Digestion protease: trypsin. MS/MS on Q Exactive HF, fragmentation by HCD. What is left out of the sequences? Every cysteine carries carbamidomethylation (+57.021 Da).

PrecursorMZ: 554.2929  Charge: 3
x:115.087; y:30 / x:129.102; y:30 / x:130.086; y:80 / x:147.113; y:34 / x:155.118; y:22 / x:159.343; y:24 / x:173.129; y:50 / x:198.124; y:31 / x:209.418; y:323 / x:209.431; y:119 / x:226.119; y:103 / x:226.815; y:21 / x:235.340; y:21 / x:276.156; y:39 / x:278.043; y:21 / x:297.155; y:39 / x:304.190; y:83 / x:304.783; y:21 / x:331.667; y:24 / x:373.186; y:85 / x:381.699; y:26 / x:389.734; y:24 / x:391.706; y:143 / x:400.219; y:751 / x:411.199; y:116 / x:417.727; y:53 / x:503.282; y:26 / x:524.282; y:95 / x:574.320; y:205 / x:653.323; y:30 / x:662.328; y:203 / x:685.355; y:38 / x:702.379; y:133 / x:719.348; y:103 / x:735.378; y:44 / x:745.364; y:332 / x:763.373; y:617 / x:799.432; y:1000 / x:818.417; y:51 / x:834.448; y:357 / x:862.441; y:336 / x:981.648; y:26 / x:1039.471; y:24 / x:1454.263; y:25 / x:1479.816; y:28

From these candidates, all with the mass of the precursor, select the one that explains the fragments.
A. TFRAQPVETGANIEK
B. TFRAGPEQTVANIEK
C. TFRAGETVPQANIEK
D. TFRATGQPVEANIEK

Choice C, TFRAGETVPQANIEK.

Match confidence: 99%
Fragment matches:
- 129.10: y1-H2O
- 130.09: y1-NH3
- 147.11: y1
- 198.12: int PQ-CO
- 226.12: int PQ
- 276.16: y2
- 297.16: int PQA
- 331.67: b6²⁺
- 373.19: b7-H2O²⁺
- 391.71: y7-NH3²⁺
- 400.22: y7²⁺
- 411.20: int PQAN
- 503.28: y4
- 524.28: int PQANI
- 574.32: y5
- 653.32: int PQANIE
- 662.33: b6
- 685.36: y6-NH3
- 702.38: y6
- 735.38: a7
- 745.36: b7-H2O
- 763.37: b7
- 799.43: y7
- 834.45: a8
- 862.44: b8